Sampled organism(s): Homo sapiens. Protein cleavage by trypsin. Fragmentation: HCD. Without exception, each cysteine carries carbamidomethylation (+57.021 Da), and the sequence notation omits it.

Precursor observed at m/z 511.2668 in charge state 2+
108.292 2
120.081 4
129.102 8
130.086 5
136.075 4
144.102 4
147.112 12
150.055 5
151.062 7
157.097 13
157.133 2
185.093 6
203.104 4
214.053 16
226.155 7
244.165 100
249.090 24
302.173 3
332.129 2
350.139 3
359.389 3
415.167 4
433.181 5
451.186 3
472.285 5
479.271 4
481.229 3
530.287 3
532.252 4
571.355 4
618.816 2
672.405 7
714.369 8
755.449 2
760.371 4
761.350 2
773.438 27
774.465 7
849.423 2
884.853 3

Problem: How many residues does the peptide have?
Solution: Length: 9 residues.

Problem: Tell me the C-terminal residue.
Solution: Lysine [K].

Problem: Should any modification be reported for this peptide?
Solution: Yes. Modification(s): oxidation on M2.

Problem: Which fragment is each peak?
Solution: {"y1 +K": 147.112, "y2 +P": 244.165, "y4 +LD": 472.285, "y5 +V": 571.355, "y6 +T": 672.405, "y7 +T": 773.438, "b2 +TM(ox)": 249.090, "b3 +T": 350.139, "b4 +T": 451.186, "y1-H2O": 129.102, "y1-NH3": 130.086, "y2-H2O": 226.155, "b2-CH4SO": 185.093, "b3-H2O": 332.129, "b4-H2O": 433.181, "b5-H2O": 532.252, "b7-CH4SO": 714.369, "prec-CH4SO++": 479.271, "int. TT": 203.104, "int. TTV": 302.173}

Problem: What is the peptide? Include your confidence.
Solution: TM(ox)TTVLDPK
Conf.: 99%

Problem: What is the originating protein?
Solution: FH1/FH2 domain-containing protein 1 (FHOD1, Q9Y613), residues 690 to 698.